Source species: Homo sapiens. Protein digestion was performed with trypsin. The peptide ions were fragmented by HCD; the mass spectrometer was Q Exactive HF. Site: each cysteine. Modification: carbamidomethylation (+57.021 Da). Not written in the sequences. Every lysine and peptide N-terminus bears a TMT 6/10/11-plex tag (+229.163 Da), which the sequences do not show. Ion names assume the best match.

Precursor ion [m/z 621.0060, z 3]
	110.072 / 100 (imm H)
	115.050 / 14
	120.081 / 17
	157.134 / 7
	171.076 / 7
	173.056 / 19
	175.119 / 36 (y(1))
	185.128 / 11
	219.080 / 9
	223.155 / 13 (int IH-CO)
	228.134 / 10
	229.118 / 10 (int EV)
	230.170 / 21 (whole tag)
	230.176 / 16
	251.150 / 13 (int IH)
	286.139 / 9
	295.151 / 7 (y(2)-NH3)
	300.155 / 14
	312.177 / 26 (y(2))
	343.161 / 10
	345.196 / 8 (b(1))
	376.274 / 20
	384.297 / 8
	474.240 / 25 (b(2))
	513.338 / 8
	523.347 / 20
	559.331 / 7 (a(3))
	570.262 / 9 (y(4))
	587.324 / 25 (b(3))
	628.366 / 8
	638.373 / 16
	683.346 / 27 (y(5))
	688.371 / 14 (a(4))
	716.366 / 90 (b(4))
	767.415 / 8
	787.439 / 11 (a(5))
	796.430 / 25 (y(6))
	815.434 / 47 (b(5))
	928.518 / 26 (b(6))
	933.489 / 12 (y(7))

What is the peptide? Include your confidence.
{"DELEVIHLIEEHR": "99%"}